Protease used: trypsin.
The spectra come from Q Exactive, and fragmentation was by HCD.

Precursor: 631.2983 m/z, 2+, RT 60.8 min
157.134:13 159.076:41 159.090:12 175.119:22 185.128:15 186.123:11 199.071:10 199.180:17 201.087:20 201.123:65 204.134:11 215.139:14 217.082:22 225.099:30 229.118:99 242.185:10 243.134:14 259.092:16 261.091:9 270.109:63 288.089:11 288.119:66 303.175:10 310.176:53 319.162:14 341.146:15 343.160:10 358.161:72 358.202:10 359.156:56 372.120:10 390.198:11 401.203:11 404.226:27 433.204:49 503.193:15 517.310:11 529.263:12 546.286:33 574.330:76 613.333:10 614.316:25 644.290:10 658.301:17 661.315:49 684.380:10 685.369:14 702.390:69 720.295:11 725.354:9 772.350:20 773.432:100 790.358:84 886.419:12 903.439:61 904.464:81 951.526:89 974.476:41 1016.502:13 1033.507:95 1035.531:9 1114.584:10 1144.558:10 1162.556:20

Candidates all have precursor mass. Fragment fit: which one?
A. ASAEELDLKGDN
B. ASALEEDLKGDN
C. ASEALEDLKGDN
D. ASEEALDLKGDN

ASEALEDLKGDN, listed as C. Count of matched b and y ions: 6 for A, 5 for B, 9 for C and 6 for D.

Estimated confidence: almost certain
Identified fragments:
  790.358 y7
  358.161 LED internal
  288.119 b3
  270.109 b3-H2O
  903.439 y8
  359.156 b4
  433.204 y4
  661.315 y6
  974.476 y9
  159.076 b2
  546.286 y5
  772.350 y7-H2O
  341.146 b4-H2O
  529.263 y5-NH3
  886.419 y8-NH3
  401.203 SEAL internal
  644.290 y6-NH3